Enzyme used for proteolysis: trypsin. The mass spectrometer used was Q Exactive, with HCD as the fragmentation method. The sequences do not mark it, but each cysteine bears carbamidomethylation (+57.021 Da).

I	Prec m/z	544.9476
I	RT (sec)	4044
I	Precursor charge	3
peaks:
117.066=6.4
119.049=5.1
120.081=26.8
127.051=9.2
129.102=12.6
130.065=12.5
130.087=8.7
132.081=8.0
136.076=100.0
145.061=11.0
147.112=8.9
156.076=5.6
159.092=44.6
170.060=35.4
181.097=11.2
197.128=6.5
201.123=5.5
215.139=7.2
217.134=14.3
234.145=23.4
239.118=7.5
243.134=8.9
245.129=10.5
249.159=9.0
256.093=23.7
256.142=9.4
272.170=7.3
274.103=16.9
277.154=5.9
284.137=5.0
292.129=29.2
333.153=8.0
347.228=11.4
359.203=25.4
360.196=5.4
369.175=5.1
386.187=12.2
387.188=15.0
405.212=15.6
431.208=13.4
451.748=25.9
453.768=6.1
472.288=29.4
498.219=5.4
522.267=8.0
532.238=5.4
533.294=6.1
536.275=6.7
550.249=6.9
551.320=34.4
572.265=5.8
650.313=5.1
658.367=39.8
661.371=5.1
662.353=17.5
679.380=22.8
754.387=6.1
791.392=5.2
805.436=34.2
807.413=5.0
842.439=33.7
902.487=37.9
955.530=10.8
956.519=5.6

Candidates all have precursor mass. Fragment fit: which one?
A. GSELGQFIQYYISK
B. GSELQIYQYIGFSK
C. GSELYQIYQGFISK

The answer is GSELYQIYQGFISK, option C. The matched b and y ions number 7 for A, 8 for B and 12 for C.

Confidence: almost certain, 99%
Peaks accounted for: 147.112 [y1+], 234.145 [y2+], 347.228 [y3+], 551.320 [y5+], 679.380 [y6+], 842.439 [y7+], 955.530 [y8+], 145.061 [b2+], 274.103 [b3+], 387.188 [b4+], 550.249 [b5+], 791.392 [b7+], 129.102 [y1-H2O+], 130.087 [y1-NH3+], 661.371 [y6-H2O+], 662.353 [y6-NH3+], 533.294 [y9-H2O++], 127.051 [b2-H2O+], 256.093 [b3-H2O+], 369.175 [b4-H2O+], 532.238 [b5-H2O+], 117.066 [a2+], 201.123 [int. IS], 215.139 [int. EL-CO], 243.134 [int. EL], 249.159 [int. LY-CO], 277.154 [int. LY], 292.129 [int. YQ], 333.153 [int. QGF], 405.212 [int. LYQ], 120.081 [Imm-F], 136.076 [Imm-Y]